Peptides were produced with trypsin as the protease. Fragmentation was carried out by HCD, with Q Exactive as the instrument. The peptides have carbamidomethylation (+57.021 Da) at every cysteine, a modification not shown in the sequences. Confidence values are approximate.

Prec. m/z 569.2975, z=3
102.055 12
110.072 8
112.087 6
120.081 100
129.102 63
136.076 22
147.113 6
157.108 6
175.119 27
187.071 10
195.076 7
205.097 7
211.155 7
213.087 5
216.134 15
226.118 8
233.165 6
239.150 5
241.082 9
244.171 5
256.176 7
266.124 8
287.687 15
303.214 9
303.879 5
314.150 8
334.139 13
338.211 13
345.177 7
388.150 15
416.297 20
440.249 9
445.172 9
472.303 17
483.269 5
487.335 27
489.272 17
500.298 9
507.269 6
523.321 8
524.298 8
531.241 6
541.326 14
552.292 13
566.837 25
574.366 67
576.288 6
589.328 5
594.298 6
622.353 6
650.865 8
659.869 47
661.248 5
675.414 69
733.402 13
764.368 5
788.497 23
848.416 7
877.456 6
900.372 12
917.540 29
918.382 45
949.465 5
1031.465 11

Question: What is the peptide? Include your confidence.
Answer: [Gln->pyro-Glu]-QEFGESKEITSAIKR, 0.99

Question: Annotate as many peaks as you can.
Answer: {"y1": 175.119, "y2": 303.214, "y3": 416.297, "y4": 487.335, "y4^2": 244.171, "y5": 574.366, "y5^2": 287.687, "y6": 675.414, "y6^2": 338.211, "y7": 788.497, "y8": 917.540, "y9^2": 523.321, "y10^2": 566.837, "y12^2": 659.869, "y12^3": 440.249, "y13^2": 733.402, "y13^3": 489.272, "b2": 241.082, "b3": 388.150, "b4": 445.172, "b6": 661.248, "b8": 918.382, "b9": 1031.465, "y1-H2O": 157.108, "y11-H2O^2": 622.353, "y12-H2O^2": 650.865, "b8-H2O": 900.372, "a2": 213.087, "internal-GE": 187.071, "internal-FG": 205.097, "internal-SK": 216.134, "internal-EFG": 334.139, "internal-ESK": 345.177, "immonium E": 102.055, "immonium R-NH3": 112.087, "immonium F": 120.081}